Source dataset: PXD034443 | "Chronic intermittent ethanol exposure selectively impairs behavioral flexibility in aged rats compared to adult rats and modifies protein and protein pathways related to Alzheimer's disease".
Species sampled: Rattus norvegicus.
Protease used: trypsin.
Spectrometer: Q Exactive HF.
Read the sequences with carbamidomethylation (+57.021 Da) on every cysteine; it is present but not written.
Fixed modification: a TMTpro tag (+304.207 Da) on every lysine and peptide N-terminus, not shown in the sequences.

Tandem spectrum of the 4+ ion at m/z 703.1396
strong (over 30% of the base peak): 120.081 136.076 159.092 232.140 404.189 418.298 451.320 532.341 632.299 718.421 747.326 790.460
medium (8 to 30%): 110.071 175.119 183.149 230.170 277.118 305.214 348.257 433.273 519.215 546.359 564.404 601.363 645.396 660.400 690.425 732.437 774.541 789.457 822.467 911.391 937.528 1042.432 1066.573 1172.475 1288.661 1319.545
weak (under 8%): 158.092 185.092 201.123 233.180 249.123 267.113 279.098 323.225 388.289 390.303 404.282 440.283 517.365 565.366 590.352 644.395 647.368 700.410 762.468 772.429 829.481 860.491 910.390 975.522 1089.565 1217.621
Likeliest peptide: QIWQDNQALFGDEVSPLLK (0.99)
Mods: only the fixed ones; Elemental formula: C116[13C]14H203N27[15N]4O37; Theoretical neutral mass: 2808.5307 Da; Matched intensity: 28%; Bonds covered: 11 of 18
Matched peaks:
120.081 → imm(F)
159.092 → imm(W)
451.320 → y1+
546.359 → b2+
305.214 → cleaved tag
564.404 → y2+
433.273 → b1+
732.437 → b3+
774.541 → y4+
1288.661 → b8+
1217.621 → b7+
860.491 → b4+
1089.565 → b6+
975.522 → b5+
Probably mixed in: LNWAFEMYDLDGDGR (3+, m/z 702.67): y1+ 175.119, y2+ 232.140, y4+ 404.189, y5+ 519.215, b2+ 532.341, y6+ 632.299, b3+ 718.421, y7+ 747.326, b4+ 789.457, y8+ 910.390